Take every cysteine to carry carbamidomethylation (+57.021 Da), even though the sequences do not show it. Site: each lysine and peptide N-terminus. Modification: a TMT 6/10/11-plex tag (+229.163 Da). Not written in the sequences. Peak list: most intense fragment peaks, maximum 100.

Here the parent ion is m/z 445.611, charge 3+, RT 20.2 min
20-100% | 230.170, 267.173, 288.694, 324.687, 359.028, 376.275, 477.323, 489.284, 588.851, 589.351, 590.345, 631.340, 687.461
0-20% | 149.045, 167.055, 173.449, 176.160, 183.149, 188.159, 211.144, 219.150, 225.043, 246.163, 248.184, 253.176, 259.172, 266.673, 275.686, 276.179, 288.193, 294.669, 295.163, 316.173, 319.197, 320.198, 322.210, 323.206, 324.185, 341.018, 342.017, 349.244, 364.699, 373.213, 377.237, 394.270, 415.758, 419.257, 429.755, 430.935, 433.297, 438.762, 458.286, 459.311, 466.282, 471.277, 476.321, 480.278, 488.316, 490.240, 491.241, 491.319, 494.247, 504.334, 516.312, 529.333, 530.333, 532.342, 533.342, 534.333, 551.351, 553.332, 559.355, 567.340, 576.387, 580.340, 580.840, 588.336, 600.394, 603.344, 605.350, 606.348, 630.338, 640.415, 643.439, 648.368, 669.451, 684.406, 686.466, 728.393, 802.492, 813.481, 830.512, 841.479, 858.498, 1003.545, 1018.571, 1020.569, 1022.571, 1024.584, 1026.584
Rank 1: FRDPITK - secure, 99%
Mods: only the fixed ones | Formula: C56[13C]8H105N13[15N]2O15 | Theoretical neutral mass: 1333.8124 Da | Explained intensity: 51% | Order not fixed by the main ion series: none
Assignments: 183.15 [int. PI-CO]; 211.14 [int. PI]; 230.17 [intact tag]; 267.17 [b2++]; 316.17 [b3-NH3++]; 324.69 [b3++]; 349.24 [a1]; 364.70 [b4-NH3++]; 373.21 [b4++]; 376.28 [y1]; 377.24 [b1]; 429.76 [b5++]; 459.31 [y2-H2O]; 471.28 [b6-H2O++]; 477.32 [y2]; 480.28 [b6++]; 516.31 [b2-NH3]; 533.34 [b2]; 631.34 [b3-NH3]; 648.37 [b3]; 669.45 [y4-H2O]; 687.46 [y4]; 728.39 [b4-NH3]; 802.49 [y5]; 830.51 [a5]; 841.48 [b5-NH3]; 858.50 [b5]

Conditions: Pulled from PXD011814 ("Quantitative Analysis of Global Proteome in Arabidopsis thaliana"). Organism(s): Arabidopsis thaliana. Sample details: material: seedling. Proteins were cut into peptides with trypsin. The spectra come from Q Exactive, and fragmentation was by HCD.